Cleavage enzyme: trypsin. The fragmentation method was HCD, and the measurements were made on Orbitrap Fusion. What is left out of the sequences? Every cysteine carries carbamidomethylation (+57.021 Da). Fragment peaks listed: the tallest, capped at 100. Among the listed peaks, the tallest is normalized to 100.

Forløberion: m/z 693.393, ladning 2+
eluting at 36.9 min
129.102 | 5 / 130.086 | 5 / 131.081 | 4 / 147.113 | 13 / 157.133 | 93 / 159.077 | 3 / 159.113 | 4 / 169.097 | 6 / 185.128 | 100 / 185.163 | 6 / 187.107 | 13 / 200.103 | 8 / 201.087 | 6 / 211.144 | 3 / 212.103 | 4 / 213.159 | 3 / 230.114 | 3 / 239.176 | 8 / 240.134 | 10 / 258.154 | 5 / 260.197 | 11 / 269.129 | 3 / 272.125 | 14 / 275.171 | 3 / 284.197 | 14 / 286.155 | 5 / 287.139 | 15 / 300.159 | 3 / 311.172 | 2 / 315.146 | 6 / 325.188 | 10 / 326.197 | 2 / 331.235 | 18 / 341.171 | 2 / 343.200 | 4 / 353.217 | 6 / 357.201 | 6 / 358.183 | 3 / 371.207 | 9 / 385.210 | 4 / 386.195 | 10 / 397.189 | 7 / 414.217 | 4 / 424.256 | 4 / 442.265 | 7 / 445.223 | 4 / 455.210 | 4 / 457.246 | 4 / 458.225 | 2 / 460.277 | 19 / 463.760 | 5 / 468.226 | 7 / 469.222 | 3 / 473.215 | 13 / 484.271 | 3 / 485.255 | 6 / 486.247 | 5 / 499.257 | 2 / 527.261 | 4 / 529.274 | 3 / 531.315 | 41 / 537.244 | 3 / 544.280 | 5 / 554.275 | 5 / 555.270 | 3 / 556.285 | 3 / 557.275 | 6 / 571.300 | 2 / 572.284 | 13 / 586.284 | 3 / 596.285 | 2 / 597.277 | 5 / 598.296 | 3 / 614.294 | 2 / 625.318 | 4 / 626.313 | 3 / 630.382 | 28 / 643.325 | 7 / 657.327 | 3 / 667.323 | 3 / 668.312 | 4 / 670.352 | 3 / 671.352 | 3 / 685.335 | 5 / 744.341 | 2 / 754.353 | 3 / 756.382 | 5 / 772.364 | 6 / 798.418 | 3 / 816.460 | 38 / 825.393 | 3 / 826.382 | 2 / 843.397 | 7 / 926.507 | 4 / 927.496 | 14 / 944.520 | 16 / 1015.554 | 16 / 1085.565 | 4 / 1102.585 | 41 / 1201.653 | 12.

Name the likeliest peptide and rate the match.
1) ALVSAQWVAEALK [firm]

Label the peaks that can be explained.
129.10: y1-H2O, 130.09: y1-NH3, 131.08: int(SA-CO), 147.11: y1, 157.13: a2, 159.08: int(SA), 159.11: int(VS-CO), 169.10: int(VS-H2O), 185.13: b2, 185.16: int(LV-CO), 187.11: int(VS), 200.10: int(AQ), 201.09: int(AE), 213.16: int(LV), 260.20: y2, 272.13: int(AEA), 284.20: b3, 286.16: int(WV), 315.15: int(QW), 331.24: y3, 353.22: b4-H2O, 385.21: int(AEAL), 424.26: b5-H2O, 442.27: b5, 460.28: y4, 463.76: y8-H2O++, 473.22: int(SAQW), 531.32: y5, 630.38: y6, 816.46: y7, 926.51: b9, 927.50: y8-NH3, 944.52: y8, 1015.55: y9, 1085.57: y10-NH3, 1102.59: y10, 1201.65: y11